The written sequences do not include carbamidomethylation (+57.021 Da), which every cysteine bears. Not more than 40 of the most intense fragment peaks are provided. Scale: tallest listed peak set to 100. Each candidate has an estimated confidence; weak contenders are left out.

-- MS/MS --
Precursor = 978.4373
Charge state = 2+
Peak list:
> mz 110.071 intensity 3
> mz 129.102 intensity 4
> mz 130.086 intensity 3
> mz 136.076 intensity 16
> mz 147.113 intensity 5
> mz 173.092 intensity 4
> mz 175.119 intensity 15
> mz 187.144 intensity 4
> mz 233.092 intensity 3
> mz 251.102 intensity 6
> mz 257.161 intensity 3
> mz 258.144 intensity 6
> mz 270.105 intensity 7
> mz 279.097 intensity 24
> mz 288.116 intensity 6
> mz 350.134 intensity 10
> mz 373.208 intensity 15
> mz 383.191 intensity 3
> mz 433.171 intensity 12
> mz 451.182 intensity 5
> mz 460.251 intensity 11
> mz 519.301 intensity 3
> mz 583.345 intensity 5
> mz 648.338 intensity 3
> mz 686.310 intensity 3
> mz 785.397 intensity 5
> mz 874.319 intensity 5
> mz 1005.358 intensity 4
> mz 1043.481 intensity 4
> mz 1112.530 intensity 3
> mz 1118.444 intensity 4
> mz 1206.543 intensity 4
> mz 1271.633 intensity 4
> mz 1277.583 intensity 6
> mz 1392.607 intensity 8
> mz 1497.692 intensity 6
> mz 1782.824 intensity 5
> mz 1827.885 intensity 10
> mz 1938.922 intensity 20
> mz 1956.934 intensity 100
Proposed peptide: YDATIDAYEEHEMLQK (prob. 99%)
Precursor mass error: -0.9 ppm
Share of listed intensity explained: 34%
Bond coverage: 10 of 15
Observed mass: 1954.860 Da
Identified fragments: 279.097 = b2; 136.076 = imm. Y; 433.171 = b4-H2O; 350.134 = b3; 1392.607 = y11; 251.102 = a2; 1277.583 = y10; 258.144 = y2-NH3; 451.182 = b4; 147.113 = y1; 785.397 = y6; 1206.543 = y9; 1043.481 = y8; 129.102 = y1-H2O; 130.086 = y1-NH3; 648.338 = y5; 110.071 = imm. H; 257.161 = y2-H2O

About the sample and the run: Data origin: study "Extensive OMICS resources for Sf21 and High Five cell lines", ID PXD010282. Species listed for the study: Spodoptera frugiperda and Trichoplusia ni. Conditions of this sample: strain: Sf21; material: cells; extract: tryptic peptides, high pH reversed-phase prefractionated; method: MaxQuant Andromeda peak list, HCD FTMS. Proteolytic enzyme: trypsin. Fragment peaks have been charge-reduced to 1+ wherever their charge could be determined.